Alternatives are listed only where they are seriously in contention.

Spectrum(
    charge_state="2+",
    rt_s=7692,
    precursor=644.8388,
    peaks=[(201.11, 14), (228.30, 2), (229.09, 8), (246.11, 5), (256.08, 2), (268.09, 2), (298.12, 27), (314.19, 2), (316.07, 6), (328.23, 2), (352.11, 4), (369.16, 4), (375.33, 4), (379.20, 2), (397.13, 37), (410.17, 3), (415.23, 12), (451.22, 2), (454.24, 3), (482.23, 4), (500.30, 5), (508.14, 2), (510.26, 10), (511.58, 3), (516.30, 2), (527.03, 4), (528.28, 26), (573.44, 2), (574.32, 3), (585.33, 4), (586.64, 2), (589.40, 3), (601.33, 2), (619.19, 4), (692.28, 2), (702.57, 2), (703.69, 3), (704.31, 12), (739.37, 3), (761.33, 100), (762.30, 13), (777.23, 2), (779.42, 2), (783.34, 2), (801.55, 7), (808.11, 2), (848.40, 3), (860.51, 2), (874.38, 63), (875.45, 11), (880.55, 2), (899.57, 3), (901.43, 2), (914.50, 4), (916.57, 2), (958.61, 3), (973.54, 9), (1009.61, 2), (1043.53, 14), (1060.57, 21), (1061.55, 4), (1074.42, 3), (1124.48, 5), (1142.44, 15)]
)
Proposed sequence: DISVLGDDVEVK (prob. 99%)
Modified residues: none | Chemical formula: C55H93N13O22 | Error: +5.6 ppm | Observed mass: 1287.663 Da | Order not shown by the fragments: D1-I2, D8-V9
Peaks accounted for: y2 at 246.11; y3 at 375.33; y5 at 589.40; y6 at 704.31; y7 at 761.33; y8 at 874.38; y9 at 973.54; y10 at 1060.57; b2 at 229.09; b3 at 316.07; b4 at 415.23; b5 at 528.28; b6 at 585.33; b9 at 914.50; b11 at 1142.44; b3-H2O at 298.12; b4-H2O at 397.13; b5-H2O at 510.26; b11-H2O at 1124.48; a2 at 201.11; a5 at 500.30; b10 or y10-NH3 at 1043.53; y7 iso1 at 762.30; y8 iso1 at 875.45; y10 iso1 at 1061.55

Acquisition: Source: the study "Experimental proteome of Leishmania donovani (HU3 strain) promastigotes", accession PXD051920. Sampled organism(s): Leishmania donovani. Sample details: strain: HU3; material: promastigote cells; time: mid-logarithmic growth phase; medium: RPMI with 10% fetal bovine serum and hemin. Proteins were digested with trypsin. Recorded on LTQ Orbitrap Velos. Fragments were measured at unit resolution, so match them within 0.5 m/z.